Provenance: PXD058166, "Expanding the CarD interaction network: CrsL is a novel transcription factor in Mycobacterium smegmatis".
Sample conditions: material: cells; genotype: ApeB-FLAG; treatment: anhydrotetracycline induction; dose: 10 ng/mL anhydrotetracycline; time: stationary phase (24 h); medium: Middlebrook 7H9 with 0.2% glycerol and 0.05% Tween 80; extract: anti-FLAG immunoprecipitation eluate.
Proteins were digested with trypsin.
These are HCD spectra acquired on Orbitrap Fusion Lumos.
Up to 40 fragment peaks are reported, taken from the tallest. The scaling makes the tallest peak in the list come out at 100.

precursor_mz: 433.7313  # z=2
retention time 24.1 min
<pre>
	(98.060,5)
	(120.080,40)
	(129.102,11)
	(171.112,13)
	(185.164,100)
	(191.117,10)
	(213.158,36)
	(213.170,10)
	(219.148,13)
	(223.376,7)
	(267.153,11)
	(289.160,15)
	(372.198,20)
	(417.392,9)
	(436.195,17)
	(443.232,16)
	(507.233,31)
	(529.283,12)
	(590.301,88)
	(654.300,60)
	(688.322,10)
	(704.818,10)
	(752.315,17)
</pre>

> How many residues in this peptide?
Residue count: 8.

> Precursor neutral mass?
M = (m/z − 1.00728) × 2 = 865.448 Da.

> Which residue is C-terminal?
R = arginine.

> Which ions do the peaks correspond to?
y3 +GGR 289.160; y4 +M(+15.99) 436.195; y5 +A 507.233; y6 +F 654.300; b2 +LV 213.158; y4-64 372.198; y5-64 443.232; y6-64 590.301; a2 185.164; immonium F 120.080

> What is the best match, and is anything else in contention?
LVFAM(+15.99)GGR
P(correct): 0.99

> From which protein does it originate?
ATP-dependent zinc metalloprotease FtsH (ftsH, I7GG40), residues 477 to 484.

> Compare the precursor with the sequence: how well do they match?
Taking 433.7313 as the calculated m/z, the error equals 0.0 ppm.